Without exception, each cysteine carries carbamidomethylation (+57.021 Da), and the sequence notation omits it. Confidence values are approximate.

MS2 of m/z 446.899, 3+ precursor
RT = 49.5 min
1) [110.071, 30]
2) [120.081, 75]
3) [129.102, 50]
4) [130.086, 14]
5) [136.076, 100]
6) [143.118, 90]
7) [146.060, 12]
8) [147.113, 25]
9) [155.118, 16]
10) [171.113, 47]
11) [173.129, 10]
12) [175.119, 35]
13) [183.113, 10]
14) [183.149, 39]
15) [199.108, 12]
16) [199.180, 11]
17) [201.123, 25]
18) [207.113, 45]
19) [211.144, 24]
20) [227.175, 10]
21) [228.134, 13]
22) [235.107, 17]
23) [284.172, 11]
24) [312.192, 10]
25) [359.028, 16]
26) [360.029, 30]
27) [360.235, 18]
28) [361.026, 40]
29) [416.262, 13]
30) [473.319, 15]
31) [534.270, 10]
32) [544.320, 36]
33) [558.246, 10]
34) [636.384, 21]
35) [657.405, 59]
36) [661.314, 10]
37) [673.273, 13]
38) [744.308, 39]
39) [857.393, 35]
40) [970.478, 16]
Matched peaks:
147.113  y1 +K
284.172  y2 +H
558.246  y4 +NC
673.273  y5 +D
744.308  y6 +A
857.393  y7 +L
970.478  y8 +L
534.270  y9(2+) +P
171.113  b2 +AV
129.102  y1-H2O
130.086  y1-NH3
143.118  a2
312.192  TPL internal
110.071  imm H
Candidate: AVTPLLADNCHK - 99%
Elemental formula: C57H95N17O18S
Calculated mass: 1337.6762 Da
Bonds covered: 9 of 11
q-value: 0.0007
Species: Bos taurus
Measured neutral mass: 1337.675 Da
Peptide ends: one end was not made by the enzyme

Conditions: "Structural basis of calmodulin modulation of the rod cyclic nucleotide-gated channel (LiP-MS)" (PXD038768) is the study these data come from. The sample was obtained from Bos taurus. Sample details: material: rod outer segment membranes. The digesting enzyme was trypsin. Precursors were fragmented using HCD; instrument: Orbitrap Exploris 480.